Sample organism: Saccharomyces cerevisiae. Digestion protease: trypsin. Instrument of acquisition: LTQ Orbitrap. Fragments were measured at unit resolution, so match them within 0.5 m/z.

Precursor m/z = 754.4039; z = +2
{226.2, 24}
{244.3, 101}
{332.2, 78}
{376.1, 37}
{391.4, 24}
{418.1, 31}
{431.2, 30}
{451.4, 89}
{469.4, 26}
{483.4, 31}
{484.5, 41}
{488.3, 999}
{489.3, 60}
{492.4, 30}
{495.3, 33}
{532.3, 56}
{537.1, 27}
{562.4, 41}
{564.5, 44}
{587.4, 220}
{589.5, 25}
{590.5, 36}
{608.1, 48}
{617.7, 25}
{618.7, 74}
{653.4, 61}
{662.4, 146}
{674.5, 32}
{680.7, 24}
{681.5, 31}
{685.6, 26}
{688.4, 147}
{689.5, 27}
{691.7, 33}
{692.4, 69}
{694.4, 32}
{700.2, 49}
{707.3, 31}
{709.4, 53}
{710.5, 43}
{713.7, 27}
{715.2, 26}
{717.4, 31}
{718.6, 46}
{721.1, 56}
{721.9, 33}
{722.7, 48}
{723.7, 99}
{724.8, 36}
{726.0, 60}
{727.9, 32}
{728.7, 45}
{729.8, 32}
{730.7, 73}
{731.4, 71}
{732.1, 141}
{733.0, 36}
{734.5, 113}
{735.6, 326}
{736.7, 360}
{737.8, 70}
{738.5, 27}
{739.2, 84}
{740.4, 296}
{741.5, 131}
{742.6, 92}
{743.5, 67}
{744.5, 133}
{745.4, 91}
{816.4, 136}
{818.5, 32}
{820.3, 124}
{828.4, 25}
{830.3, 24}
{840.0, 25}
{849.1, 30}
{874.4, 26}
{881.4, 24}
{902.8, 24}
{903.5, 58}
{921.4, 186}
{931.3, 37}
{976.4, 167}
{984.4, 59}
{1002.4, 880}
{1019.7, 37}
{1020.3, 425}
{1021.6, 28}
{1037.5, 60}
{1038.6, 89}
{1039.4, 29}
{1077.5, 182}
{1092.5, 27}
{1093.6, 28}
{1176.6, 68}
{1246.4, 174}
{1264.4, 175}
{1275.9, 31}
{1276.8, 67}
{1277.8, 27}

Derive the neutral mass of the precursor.
The expression (m/z − 1.00728) × 2 evaluates to 1506.793 Da.

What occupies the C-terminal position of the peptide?
Lysine, symbol K.

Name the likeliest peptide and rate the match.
{"ALFVTC(cam)GATVPFPK": "confident"}

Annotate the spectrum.
  226.2 y2-18
  244.3 y2
  332.2 b3
  391.4 y3
  431.2 b4
  488.3 y4
  489.3 y4 13C
  532.3 b5
  587.4 y5
  662.4 y12(2+)
  688.4 y6
  689.5 y6 13C
  692.4 b6
  816.4 y8
  820.3 b8
  903.5 b9-18
  921.4 b9
  976.4 y9
  1002.4 b10-18
  1020.3 b10
  1077.5 y10
  1176.6 y11
  1264.4 b12

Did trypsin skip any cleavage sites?
Zero.

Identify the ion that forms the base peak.
The ion y4 accounts for m/z 488.3: the last 4 residues (PFPK), charge 1+.

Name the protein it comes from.
UDP-N-acetylglucosamine transferase subunit ALG13 (ALG13, P53178), residues 8 to 21.